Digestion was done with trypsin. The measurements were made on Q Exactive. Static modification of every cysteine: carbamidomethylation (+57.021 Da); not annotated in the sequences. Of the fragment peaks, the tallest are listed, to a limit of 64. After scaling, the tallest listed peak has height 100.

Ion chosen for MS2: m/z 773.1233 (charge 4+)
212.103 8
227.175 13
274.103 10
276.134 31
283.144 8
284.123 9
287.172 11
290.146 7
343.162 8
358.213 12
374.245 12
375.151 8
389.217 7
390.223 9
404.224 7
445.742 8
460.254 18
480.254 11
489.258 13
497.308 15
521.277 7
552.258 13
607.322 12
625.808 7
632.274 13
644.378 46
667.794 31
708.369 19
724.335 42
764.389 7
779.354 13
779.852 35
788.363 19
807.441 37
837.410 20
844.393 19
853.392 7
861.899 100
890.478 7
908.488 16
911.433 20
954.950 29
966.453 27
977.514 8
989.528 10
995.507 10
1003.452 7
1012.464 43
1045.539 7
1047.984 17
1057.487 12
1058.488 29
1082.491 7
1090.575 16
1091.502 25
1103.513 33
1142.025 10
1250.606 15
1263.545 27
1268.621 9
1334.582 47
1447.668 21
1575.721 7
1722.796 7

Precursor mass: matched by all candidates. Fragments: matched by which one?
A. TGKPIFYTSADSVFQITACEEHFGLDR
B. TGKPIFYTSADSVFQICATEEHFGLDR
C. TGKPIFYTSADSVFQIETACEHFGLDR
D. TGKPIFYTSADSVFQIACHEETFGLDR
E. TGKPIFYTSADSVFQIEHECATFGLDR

D
Looking at matched b and y ions, we get 25 for A, 27 for B, 25 for C, 31 for D and 26 for E.

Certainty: confident
Assigned peaks: [(274.103, "internal SAD"), (276.134, "internal FQ"), (287.172, "b3"), (290.146, "y2"), (358.213, "internal PIF"), (375.151, "internal TSAD"), (389.217, "internal FQI"), (404.224, "b7^2+"), (445.742, "b8-H2O^2+"), (460.254, "y4"), (489.258, "b9-H2O^2+"), (497.308, "b5"), (521.277, "internal PIFY"), (552.258, "y9^2+"), (607.322, "y5"), (625.808, "b12-H2O^2+"), (632.274, "y10^2+"), (644.378, "b6"), (667.794, "y11^2+"), (708.369, "y6"), (724.335, "y12^2+"), (779.354, "y13-H2O^2+"), (779.852, "y13-NH3^2+"), (788.363, "y13^2+"), (807.441, "b7"), (837.410, "y7"), (853.392, "y14-NH3^2+"), (861.899, "y14^2+"), (890.478, "b8-H2O"), (908.488, "b8"), (911.433, "y15^2+"), (954.950, "y16^2+"), (966.453, "y8"), (977.514, "b9-H2O"), (1003.452, "y17-H2O^2+"), (1012.464, "y17^2+"), (1047.984, "y18^2+"), (1082.491, "y19-H2O^2+"), (1091.502, "y19^2+"), (1103.513, "y9"), (1142.025, "y20^2+"), (1250.606, "b12-H2O"), (1263.545, "y10"), (1268.621, "b12"), (1334.582, "y11"), (1447.668, "y12"), (1575.721, "y13"), (1722.796, "y14")]